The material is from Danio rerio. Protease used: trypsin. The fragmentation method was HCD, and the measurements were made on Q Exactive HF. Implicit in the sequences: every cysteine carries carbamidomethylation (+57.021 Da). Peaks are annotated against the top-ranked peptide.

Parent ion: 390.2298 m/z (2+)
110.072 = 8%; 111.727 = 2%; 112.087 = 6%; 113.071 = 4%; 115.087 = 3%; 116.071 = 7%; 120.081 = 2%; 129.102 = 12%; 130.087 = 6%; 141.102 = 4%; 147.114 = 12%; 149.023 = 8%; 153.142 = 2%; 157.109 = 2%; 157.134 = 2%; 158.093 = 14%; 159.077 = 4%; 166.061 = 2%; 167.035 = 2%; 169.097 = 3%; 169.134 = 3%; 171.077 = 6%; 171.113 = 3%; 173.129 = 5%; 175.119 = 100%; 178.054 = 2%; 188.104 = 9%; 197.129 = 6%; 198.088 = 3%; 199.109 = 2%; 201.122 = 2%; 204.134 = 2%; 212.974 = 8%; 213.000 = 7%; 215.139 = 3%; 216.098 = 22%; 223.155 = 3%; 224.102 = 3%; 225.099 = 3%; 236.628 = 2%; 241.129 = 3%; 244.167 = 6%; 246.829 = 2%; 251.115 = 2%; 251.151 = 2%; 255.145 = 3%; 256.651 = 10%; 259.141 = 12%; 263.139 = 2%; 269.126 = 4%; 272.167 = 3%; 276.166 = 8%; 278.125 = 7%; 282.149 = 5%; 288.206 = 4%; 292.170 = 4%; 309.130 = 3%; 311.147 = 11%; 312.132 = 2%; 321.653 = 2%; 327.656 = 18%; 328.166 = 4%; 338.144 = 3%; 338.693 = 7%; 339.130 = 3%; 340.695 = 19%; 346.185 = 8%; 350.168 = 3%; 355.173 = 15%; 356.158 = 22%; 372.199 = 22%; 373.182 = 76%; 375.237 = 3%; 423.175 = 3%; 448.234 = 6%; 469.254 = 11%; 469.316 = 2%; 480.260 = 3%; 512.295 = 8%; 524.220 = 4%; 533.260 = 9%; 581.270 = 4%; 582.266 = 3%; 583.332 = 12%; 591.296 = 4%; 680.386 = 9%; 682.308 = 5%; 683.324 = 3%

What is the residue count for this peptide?
It contains 7 residues.

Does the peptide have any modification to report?
No modifications to list.

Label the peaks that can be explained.
175.119 (y1), 288.206 (y2), 375.237 (y3), 512.295 (y4), 256.651 (y4^2+), 583.332 (y5), 292.170 (y5^2+), 680.386 (y6), 340.695 (y6^2+), 197.129 (b2), 157.109 (y1-H2O), 158.093 (y1-NH3), 169.134 (a2), 110.072 (immonium H), 112.087 (immonium R-NH3)

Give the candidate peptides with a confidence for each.
1. VPAHSLR | firm, 98%

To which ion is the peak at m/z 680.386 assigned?
That's y6 at m/z 680.386, in other words the last 6 residues (PAHSLR), charge 1+.

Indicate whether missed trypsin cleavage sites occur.
No missed sites.